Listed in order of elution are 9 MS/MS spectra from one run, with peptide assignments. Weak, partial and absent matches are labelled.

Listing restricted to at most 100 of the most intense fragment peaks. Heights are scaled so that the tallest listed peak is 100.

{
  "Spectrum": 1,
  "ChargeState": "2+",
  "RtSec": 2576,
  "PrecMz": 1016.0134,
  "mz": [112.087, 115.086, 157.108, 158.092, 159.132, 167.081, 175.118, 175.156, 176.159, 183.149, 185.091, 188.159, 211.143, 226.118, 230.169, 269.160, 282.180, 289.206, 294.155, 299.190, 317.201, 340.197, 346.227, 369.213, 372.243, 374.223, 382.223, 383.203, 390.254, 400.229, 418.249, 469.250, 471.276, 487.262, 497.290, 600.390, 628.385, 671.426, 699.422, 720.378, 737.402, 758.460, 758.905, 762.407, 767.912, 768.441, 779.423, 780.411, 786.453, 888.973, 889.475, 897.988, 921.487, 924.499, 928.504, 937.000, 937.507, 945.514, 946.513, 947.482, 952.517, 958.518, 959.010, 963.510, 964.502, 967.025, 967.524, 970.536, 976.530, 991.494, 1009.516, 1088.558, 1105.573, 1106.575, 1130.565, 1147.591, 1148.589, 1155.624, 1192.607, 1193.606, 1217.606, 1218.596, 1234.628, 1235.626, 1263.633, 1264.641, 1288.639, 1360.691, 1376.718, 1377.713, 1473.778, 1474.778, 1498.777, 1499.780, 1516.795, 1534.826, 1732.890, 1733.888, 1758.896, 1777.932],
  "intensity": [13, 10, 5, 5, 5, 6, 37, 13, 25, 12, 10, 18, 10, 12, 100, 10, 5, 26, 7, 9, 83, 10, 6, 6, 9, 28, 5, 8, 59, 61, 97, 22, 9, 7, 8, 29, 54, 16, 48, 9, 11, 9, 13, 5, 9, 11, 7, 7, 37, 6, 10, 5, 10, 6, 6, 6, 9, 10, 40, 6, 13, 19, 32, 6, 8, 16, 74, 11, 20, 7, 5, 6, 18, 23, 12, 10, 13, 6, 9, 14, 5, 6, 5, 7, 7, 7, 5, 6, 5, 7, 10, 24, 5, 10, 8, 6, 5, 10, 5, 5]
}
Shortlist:
1) [+229.1629]-STPLASPSPS[+79.9663]PGRSPQR (0.50)
2) [+229.1629]-STPLASPSPSPGRS[+79.9663]PQR (0.25)
3) [+229.1629]-STPLASPS[+79.9663]PSPGRSPQR (0.25)
Measured neutral mass: 2030.012 Da
Annotation for the leading candidate: 230.169 -> cleaved tag; 418.249 -> b_2; 317.201 -> b_1; 400.229 -> y_3; 390.254 -> a_2; 628.385 -> b_4; 699.422 -> b_5; 786.453 -> b_6; 175.118 -> y_1; 600.390 -> a_4; 289.206 -> a_1; 469.250 -> y_4-H2O; 967.025 -> parent-H3PO4²⁺; 671.426 -> a_5; 112.087 -> R-NH3 immonium; 1148.589 -> y_11-H3PO4 13C; 970.536 -> b_8; 768.441 -> b_6-H2O; 1147.591 -> y_11-H3PO4; 758.460 -> a_6; 383.203 -> y_3-NH3; 497.290 -> b_3-H2O; 780.411 -> y_7-NH3; 487.262 -> y_4; 1235.626 -> y_12-H3PO4 13C; 779.423 -> y_7-H2O; 963.510 -> y_9-H3PO4; 369.213 -> internal-PLAS; 1234.628 -> y_12-H3PO4; 157.108 -> y_1-H2O; 282.180 -> internal-PLA; 158.092 -> y_1-NH3

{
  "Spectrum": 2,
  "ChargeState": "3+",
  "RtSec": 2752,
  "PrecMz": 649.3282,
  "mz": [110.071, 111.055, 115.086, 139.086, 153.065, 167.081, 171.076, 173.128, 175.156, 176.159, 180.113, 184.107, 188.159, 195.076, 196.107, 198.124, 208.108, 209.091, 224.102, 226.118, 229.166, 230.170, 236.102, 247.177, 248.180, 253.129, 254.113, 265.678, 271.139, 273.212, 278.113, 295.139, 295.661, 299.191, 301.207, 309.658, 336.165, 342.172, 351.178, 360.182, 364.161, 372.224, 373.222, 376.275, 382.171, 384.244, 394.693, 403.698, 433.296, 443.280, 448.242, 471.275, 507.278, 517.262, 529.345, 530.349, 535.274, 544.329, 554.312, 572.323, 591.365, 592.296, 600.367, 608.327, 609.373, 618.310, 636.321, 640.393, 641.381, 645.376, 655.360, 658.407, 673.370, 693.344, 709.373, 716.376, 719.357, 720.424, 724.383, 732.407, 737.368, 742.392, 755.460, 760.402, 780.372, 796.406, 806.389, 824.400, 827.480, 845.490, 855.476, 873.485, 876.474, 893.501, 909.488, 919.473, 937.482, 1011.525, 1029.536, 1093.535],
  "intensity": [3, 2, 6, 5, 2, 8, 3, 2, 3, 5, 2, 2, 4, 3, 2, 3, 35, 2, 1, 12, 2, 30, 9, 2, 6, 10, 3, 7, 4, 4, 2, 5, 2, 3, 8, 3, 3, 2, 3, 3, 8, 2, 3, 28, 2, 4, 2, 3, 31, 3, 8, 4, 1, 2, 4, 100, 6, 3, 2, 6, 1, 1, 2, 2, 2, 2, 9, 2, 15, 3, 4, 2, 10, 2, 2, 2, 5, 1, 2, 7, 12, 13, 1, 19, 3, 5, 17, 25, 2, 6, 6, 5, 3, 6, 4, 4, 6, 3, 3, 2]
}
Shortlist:
1) [+229.1629]-AM[+15.9949]STTSISS[+79.9663]PQPGK[+229.1629] (0.65)
2) [+229.1629]-AM[+15.9949]STTSIS[+79.9663]SPQPGK[+229.1629] (0.35)
Measured neutral mass: 1944.963 Da
Annotation for the leading candidate: 530.349 -> y_3; 433.296 -> y_2; 230.170 -> cleaved tag; 376.275 -> y_1; 824.400 -> b_6; 760.402 -> b_6-CH4SO; 806.389 -> b_6-H2O; 641.381 -> y_4-NH3; 226.118 -> internal-PQ; 737.368 -> b_5; 673.370 -> b_5-CH4SO; 636.321 -> b_4; 448.242 -> b_2; 301.207 -> b_1; 265.678 -> y_3²⁺; 535.274 -> b_3; 937.482 -> b_7; 572.323 -> b_4-CH4SO; 796.406 -> a_6; 719.357 -> b_5-H2O; 873.485 -> b_7-CH4SO; 384.244 -> b_2-CH4SO; 273.212 -> a_1; 919.473 -> b_7-H2O; 471.275 -> b_3-CH4SO; 909.488 -> a_7; 198.124 -> internal-PQ-CO; 640.393 -> y_4-H2O; 658.407 -> y_4; 618.310 -> b_4-H2O; 709.373 -> a_5; 608.327 -> a_4; 1093.535 -> b_9-H3PO4; 517.262 -> b_3-H2O; 507.278 -> a_3; 755.460 -> y_5

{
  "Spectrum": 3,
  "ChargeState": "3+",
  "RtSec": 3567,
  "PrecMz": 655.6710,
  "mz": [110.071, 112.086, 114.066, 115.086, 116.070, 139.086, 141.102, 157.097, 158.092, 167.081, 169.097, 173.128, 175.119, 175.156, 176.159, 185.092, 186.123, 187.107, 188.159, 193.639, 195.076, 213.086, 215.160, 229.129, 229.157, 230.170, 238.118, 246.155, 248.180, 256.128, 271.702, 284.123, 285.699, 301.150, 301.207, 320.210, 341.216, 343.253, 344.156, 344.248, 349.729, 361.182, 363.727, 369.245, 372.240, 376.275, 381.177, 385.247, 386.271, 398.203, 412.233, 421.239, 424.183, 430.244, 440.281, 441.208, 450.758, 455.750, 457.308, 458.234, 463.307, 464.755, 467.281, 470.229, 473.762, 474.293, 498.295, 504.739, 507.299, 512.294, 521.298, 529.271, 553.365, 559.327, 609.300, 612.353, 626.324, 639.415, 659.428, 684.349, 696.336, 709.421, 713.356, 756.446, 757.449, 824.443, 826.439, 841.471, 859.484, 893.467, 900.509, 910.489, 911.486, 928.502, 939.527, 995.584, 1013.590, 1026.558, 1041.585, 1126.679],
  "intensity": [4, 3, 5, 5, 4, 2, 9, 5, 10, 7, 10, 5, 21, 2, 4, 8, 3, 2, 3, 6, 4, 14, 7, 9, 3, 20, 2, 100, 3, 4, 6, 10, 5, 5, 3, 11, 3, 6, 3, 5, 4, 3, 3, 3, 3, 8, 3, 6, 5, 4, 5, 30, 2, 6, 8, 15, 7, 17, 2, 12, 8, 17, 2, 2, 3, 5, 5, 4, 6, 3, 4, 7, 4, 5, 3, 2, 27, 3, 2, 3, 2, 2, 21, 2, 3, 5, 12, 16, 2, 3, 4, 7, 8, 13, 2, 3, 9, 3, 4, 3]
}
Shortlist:
1) [+229.1629]-RALS[+79.9663]SDSILSPAPDAR (0.95)
Monoisotopic mass: 1963.9931 Da
Bond coverage: 13 of 15
Measured neutral mass: 1963.991 Da
Annotation: 246.155 -> y_2; 421.239 -> b_6-H3PO4²⁺; 626.324 -> y_6; 175.119 -> y_1; 713.356 -> y_7; 230.170 -> cleaved tag; 464.755 -> b_7-H3PO4²⁺; 841.471 -> b_6-H3PO4; 441.208 -> y_4-NH3; 213.086 -> internal-PD; 928.502 -> b_7-H3PO4; 826.439 -> y_8; 458.234 -> y_4; 320.210 -> b_4-H3PO4²⁺; 169.097 -> internal-PA; 158.092 -> y_1-NH3; 284.123 -> internal-APD; 141.102 -> internal-PA-CO; 229.129 -> y_2-NH3; 185.092 -> internal-SP; 440.281 -> b_2-NH3; 167.081 -> internal-SP-H2O; 529.271 -> y_5; 193.639 -> b_1²⁺; 157.097 -> internal-SP-CO; 285.699 -> b_3²⁺; 386.271 -> b_1; 521.298 -> b_8-H3PO4²⁺; 504.739 -> b_7-H2O²⁺; 256.128 -> internal-SPA; 1041.585 -> b_8-H3PO4; 553.365 -> b_3-NH3; 363.727 -> b_5-H3PO4²⁺; 361.182 -> y_3; 1026.558 -> y_10; 609.300 -> y_6-NH3; 112.086 -> R-NH3 immonium; 381.177 -> internal-PAPD; 344.156 -> y_3-NH3; 639.415 -> b_4-H3PO4; 229.157 -> b_2²⁺; 238.118 -> internal-SPA-H2O; 470.229 -> b_6²⁺; 939.527 -> y_9; 696.336 -> y_7-NH3; 457.308 -> b_2

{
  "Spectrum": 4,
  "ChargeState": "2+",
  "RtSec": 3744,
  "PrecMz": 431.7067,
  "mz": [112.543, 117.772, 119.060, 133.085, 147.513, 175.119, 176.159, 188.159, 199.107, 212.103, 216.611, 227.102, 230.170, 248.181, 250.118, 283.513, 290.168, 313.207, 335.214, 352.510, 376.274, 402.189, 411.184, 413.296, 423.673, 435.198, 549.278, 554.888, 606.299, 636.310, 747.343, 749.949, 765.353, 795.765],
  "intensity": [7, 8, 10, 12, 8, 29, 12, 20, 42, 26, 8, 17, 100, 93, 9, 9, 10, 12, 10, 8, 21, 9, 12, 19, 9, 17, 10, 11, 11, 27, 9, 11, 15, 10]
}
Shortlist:
1) [+42.0106]-SPADFQR (0.90)
Monoisotopic mass: 861.3981 Da
Bond coverage: 2 of 6
Measured neutral mass: 861.399 Da
Annotation: 199.107 -> a_2; 175.119 -> y_1; 636.310 -> y_5; 227.102 -> b_2

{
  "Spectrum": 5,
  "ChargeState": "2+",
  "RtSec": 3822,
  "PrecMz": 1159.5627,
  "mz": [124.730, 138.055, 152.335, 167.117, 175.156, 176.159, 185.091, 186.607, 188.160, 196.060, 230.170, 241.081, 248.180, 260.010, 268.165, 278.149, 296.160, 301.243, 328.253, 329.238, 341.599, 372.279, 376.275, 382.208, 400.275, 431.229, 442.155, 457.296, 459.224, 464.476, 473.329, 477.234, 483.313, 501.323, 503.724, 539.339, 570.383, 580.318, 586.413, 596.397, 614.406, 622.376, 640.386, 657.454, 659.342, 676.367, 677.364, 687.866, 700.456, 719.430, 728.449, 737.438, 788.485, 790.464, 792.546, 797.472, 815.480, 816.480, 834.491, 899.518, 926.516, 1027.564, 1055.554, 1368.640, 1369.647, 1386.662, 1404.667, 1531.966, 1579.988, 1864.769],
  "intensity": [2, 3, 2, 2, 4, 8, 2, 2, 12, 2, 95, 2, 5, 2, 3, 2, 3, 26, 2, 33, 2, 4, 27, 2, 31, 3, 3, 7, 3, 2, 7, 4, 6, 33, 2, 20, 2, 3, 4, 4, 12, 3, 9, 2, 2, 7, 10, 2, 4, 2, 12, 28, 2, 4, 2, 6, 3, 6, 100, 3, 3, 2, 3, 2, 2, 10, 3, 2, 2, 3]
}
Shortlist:
1) [+229.1629]-VATLNSEEES[+79.9663]DPPTYK[+229.1629] (0.70)
2) [+229.1629]-VATLNS[+79.9663]EEESDPPTYK[+229.1629] (0.30)
Measured neutral mass: 2317.111 Da
Annotation for the leading candidate: 834.491 -> y_5; 230.170 -> cleaved tag; 501.323 -> b_3; 329.238 -> b_1; 400.275 -> b_2; 737.438 -> y_4; 376.275 -> y_1; 301.243 -> a_1; 539.339 -> y_2; 614.406 -> b_4; 728.449 -> b_5; 1386.662 -> b_11-H3PO4; 640.386 -> y_3; 473.329 -> a_3; 483.313 -> b_3-H2O; 816.480 -> y_5-H2O; 797.472 -> b_6-H2O; 596.397 -> b_4-H2O; 372.279 -> a_2; 586.413 -> a_4; 700.456 -> a_5; 296.160 -> internal-PPT; 926.516 -> b_7-H2O; 815.480 -> b_6; 622.376 -> y_3-H2O; 459.224 -> internal-PPTY; 1055.554 -> b_8-H2O; 278.149 -> internal-PPT-H2O; 719.430 -> y_4-H2O

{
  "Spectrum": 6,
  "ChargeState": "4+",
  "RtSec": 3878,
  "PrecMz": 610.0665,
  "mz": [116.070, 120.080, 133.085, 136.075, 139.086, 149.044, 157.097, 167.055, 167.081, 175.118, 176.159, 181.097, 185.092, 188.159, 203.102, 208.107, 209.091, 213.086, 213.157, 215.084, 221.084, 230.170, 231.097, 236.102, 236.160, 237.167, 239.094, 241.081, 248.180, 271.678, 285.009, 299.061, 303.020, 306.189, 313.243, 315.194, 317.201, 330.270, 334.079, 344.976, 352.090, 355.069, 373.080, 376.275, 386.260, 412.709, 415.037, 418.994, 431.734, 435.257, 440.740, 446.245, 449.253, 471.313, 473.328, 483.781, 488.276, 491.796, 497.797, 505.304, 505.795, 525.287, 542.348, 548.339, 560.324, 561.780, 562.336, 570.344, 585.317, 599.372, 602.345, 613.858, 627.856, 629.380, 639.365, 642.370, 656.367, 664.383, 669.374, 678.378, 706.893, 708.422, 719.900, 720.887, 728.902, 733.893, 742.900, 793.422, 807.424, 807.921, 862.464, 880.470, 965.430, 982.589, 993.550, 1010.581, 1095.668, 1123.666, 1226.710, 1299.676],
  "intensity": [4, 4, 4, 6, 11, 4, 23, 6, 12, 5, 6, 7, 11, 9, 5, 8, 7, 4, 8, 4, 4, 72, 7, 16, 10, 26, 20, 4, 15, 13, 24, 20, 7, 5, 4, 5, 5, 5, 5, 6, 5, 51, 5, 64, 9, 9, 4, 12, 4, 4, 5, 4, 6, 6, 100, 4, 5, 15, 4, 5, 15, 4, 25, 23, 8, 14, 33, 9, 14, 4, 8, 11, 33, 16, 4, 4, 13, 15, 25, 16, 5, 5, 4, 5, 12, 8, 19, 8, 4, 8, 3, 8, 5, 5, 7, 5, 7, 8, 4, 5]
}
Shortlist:
1) [+229.1629]-SERPPTILMTEEPSS[+79.9663]PK[+229.1629] (0.99)
Monoisotopic mass: 2436.2377 Da
Bond coverage: 12 of 16
Measured neutral mass: 2436.237 Da
Annotation: 473.328 -> y_2; 230.170 -> cleaved tag; 376.275 -> y_1; 627.856 -> b_9²⁺; 562.336 -> b_8²⁺; 237.167 -> y_2²⁺; 669.374 -> b_10-H2O²⁺; 542.348 -> y_3-H3PO4; 157.097 -> internal-PS-CO; 742.900 -> b_11²⁺; 629.380 -> y_4-H3PO4; 678.378 -> b_10²⁺; 505.795 -> b_7²⁺; 585.317 -> b_3-NH3; 271.678 -> y_3-H3PO4²⁺; 167.081 -> internal-PS-H2O; 185.092 -> internal-PS; 412.709 -> y_5²⁺; 733.893 -> b_11-H2O²⁺; 880.470 -> b_6-NH3; 1123.666 -> b_8; 807.921 -> b_12²⁺ 13C; 602.345 -> b_3; 993.550 -> b_7-NH3; 1095.668 -> a_8; 231.097 -> internal-TE; 449.253 -> b_6²⁺; 334.079 -> internal-PSS[+79.9663]-H2O; 982.589 -> a_7; 203.102 -> internal-TE-CO; 352.090 -> internal-PSS[+79.9663]; 440.740 -> b_6-NH3²⁺; 315.194 -> y_4-H3PO4²⁺; 317.201 -> b_1; 1010.581 -> b_7; 807.424 -> b_12²⁺; 213.086 -> internal-TE-H2O; 446.245 -> b_2

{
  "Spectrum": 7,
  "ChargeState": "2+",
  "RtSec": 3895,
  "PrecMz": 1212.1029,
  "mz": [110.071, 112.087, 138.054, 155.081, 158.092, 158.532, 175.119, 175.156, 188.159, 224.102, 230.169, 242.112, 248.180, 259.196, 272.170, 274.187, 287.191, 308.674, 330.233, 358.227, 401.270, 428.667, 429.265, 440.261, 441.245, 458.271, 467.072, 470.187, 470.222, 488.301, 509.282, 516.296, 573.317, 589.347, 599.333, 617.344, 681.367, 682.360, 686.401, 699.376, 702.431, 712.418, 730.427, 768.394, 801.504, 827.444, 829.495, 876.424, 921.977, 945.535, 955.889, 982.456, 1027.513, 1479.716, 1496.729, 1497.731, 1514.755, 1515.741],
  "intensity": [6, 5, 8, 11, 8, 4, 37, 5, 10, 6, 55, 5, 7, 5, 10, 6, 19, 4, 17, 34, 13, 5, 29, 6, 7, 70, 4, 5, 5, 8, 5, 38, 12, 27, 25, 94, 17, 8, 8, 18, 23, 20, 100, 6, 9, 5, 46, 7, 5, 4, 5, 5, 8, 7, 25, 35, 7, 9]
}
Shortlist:
1) [+229.1629]-GAASTLVPGVSETSAS[+79.9663]PGSPSVR (0.80)
2) [+229.1629]-GAASTLVPGVSETSASPGS[+79.9663]PSVR (0.10)
Measured neutral mass: 2422.191 Da
Annotation for the leading candidate: 730.427 -> b_6; 617.344 -> b_5; 458.271 -> y_4; 230.169 -> cleaved tag; 829.495 -> b_7; 516.296 -> b_4; 175.119 -> y_1; 1497.731 -> y_16-H3PO4 13C; 358.227 -> b_2; 429.265 -> b_3; 589.347 -> a_5; 599.333 -> b_5-H2O; 1496.729 -> y_16-H3PO4; 702.431 -> a_6; 712.418 -> b_6-H2O; 287.191 -> b_1; 699.376 -> y_7; 681.367 -> y_7-H2O; 330.233 -> a_2; 401.270 -> a_3; 155.081 -> internal-PG; 801.504 -> a_7; 488.301 -> a_4; 1027.513 -> y_11-H3PO4; 158.092 -> y_1-NH3; 441.245 -> y_4-NH3; 440.261 -> y_4-H2O; 274.187 -> y_2; 224.102 -> internal-PGS-H2O; 768.394 -> y_8-H3PO4; 470.222 -> internal-PGVSE; 242.112 -> internal-PGS; 259.196 -> a_1; 112.087 -> R-NH3 immonium

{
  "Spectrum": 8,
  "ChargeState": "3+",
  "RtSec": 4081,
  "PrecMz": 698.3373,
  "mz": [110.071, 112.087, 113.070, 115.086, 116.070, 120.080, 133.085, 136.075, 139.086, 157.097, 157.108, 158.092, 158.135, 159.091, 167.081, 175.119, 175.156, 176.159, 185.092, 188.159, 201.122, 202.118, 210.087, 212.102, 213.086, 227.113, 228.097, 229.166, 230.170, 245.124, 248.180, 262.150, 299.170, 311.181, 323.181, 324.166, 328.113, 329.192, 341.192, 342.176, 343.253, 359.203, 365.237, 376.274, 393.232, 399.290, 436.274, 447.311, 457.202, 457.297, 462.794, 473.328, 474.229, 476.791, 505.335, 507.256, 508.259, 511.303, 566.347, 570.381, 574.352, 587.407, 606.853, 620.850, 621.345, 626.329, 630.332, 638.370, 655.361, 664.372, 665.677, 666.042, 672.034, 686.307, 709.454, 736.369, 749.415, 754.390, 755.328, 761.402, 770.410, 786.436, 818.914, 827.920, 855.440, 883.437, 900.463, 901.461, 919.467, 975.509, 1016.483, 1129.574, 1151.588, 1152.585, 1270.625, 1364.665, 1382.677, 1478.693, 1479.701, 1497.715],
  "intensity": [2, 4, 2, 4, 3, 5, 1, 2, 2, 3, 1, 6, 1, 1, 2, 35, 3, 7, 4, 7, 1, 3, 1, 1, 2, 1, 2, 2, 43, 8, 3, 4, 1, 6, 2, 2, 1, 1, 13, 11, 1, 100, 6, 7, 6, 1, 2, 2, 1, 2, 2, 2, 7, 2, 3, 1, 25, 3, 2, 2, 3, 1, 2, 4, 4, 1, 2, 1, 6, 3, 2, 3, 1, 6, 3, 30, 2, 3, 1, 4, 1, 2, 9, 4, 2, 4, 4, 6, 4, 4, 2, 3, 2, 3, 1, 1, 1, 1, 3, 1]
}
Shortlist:
1) [+229.1629]-YDLDFK[+229.1629]S[+79.9663]PDDPSR (0.99)
Monoisotopic mass: 2091.9920 Da
Bond coverage: 11 of 12
Measured neutral mass: 2091.990 Da
Annotation: 359.203 -> y_3; 230.170 -> cleaved tag; 175.119 -> y_1; 736.369 -> b_4; 508.259 -> b_2; 341.192 -> y_3-H2O; 342.176 -> y_3-NH3; 818.914 -> b_10-H3PO4²⁺; 245.124 -> y_2-NH3; 474.229 -> y_4; 365.237 -> a_1; 158.092 -> y_1-NH3; 686.307 -> y_6; 393.232 -> b_1; 655.361 -> b_7-H3PO4²⁺; 120.080 -> F immonium; 761.402 -> b_9-H3PO4²⁺; 621.345 -> b_3; 883.437 -> b_5; 185.092 -> internal-PS; 620.850 -> b_6²⁺; 262.150 -> y_2; 112.087 -> R-NH3 immonium; 505.335 -> internal-FK[+229.1629]; 157.097 -> internal-PS-CO; 136.075 -> Y immonium; 630.332 -> y_9-H3PO4²⁺; 167.081 -> internal-PS-H2O; 855.440 -> a_5; 665.677 -> parent-H3PO4³⁺; 213.086 -> internal-PD; 755.328 -> y_7-H3PO4; 328.113 -> internal-PDD; 157.108 -> y_1-H2O; 457.202 -> y_4-NH3

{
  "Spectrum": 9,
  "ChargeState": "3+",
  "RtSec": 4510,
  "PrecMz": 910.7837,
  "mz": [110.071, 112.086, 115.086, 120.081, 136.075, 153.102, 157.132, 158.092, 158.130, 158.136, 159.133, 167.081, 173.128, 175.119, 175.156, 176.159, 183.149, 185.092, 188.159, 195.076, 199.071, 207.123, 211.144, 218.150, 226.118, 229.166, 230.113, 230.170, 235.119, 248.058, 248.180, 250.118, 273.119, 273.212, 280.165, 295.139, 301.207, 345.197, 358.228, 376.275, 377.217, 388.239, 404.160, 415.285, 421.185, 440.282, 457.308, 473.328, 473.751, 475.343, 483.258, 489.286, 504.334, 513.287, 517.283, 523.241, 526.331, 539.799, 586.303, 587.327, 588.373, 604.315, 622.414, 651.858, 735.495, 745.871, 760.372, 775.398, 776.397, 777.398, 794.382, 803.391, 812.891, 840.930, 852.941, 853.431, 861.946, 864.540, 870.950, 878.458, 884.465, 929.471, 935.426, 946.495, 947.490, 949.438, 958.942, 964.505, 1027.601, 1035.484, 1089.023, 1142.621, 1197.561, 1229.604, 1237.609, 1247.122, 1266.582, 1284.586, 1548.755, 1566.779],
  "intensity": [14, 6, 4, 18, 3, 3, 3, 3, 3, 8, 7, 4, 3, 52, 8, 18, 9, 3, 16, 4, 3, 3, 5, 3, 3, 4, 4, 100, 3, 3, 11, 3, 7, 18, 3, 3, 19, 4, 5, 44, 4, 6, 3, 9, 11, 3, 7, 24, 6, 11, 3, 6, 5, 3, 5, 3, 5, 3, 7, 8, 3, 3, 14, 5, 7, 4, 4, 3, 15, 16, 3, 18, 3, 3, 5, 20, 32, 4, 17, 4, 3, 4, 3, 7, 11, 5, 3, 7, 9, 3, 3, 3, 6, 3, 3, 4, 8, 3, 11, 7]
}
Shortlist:
1) [+229.1629]-ASESSS[+79.9663]EEK[+229.1629]DDYEIFVK[+229.1629] (0.45)
2) [+229.1629]-ASESS[+79.9663]SEEK[+229.1629]DDYEIFVK[+229.1629] (0.45)
3) [+229.1629]-ASES[+79.9663]SSEEK[+229.1629]DDYEIFVK[+229.1629] (0.05)
Measured neutral mass: 2729.329 Da
Annotation for the leading candidate: 230.170 -> cleaved tag; 376.275 -> y_1; 301.207 -> b_1; 273.212 -> a_1; 803.391 -> b_11-H3PO4²⁺; 120.081 -> F immonium; 622.414 -> y_3; 475.343 -> y_2; 1027.601 -> y_6; 586.303 -> b_4-H2O; 735.495 -> y_4; 388.239 -> b_2; 489.286 -> a_3; 517.283 -> b_3; 949.438 -> b_13-H3PO4²⁺; 745.871 -> b_10-H3PO4²⁺; 760.372 -> b_6-H3PO4; 864.540 -> y_5; 1142.621 -> y_7; 136.075 -> Y immonium; 604.315 -> b_4

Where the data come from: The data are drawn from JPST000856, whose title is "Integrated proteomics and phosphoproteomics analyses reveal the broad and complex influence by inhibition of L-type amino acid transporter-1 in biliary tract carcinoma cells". The sample is from Homo sapiens. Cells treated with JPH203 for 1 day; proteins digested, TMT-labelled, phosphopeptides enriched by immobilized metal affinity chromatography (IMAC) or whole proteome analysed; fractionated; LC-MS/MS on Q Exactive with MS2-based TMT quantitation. The sample: strain: KKU-100; material: biliary tract cancer cells; extract: IMAC phosphopeptide enrichment. The enzyme used for digestion was trypsin. Mass spectrometer: Q Exactive.